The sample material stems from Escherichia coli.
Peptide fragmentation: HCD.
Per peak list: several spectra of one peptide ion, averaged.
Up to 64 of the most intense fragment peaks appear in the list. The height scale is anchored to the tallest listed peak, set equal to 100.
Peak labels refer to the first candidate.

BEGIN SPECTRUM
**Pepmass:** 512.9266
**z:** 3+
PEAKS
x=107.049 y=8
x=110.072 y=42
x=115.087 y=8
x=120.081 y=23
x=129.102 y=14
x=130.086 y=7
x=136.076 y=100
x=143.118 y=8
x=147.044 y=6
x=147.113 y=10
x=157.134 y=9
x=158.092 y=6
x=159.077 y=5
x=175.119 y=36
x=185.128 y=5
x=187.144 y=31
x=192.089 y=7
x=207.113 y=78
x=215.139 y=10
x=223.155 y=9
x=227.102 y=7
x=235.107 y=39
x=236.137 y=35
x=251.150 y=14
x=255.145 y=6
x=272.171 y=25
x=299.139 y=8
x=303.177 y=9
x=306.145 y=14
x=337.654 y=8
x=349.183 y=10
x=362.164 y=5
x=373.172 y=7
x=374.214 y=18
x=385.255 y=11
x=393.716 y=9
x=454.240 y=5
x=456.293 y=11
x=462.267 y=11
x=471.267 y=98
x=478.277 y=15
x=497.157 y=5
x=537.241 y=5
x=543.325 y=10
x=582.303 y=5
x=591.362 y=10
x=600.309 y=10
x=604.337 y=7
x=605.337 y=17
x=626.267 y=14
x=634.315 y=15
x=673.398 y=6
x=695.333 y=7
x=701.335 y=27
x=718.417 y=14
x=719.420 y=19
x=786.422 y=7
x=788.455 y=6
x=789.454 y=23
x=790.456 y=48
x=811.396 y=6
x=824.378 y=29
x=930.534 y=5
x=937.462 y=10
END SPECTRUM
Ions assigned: 110.072 H immonium | 158.092 y1-NH3 | 175.119 y1 | 187.144 a2 | 215.139 b2 | 236.137 y4²⁺ | 303.177 y2 | 374.214 y3 | 454.240 y4-NH3 | 471.267 y4 | 497.157 internal HDDE | 600.309 y5 | 695.333 b6 | 824.378 b7 | 937.462 b8
Matches:
#1 TILHDDELEPAQR - high
Modified residues: none
Matched intensity: 32%
Cleavages seen: 8 of 12
Protein: 23S rRNA 5-hydroxycytidine C2501 synthase (rlhA, P76104)
Protein positions: 71-83